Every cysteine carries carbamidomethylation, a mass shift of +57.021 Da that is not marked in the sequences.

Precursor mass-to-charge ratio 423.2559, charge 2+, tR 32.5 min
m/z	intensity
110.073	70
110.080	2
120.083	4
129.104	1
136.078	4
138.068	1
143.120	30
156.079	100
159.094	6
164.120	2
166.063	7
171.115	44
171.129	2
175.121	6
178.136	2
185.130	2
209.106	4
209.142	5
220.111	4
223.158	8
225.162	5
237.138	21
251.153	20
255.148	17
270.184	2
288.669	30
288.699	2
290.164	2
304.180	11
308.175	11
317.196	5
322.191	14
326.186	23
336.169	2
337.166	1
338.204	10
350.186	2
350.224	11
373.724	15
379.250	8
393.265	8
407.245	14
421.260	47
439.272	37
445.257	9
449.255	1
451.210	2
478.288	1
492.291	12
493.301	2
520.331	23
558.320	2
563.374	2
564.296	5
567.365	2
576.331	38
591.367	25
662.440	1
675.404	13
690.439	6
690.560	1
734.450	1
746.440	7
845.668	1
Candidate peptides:
- VAVHLAVH, probability 99%
Modified residues: none; Theoretical neutral mass: 844.4919 Da; Precursor error: +6.3 ppm; Bond coverage: 7 of 7; Source protein: Interleukin-17 receptor C (IL17RC, Q8NAC3); Protein positions: 157-164; Precursor neutral mass: 844.497 Da
Peaks accounted for:
ion	m/z
immonium H	110.073
y1-H2O	138.068
a2	143.120
y1	156.079
b2	171.115
LA internal	185.130
HL-CO internal	223.158
y2-H2O	237.138
HL internal	251.153
y2	255.148
b3	270.184
y5^2+	288.669
y3-H2O	308.175
HLA internal	322.191
y3	326.186
y6^2+	338.204
VHL internal	350.224
y7^2+	373.724
a4	379.250
b4	407.245
y4-H2O	421.260
y4	439.272
b5	520.331
a6	563.374
y5	576.331
b6	591.367
a7	662.440
y6	675.404
b7	690.439
y7	746.440

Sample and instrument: Source organism: Homo sapiens. The fragments were produced by HCD.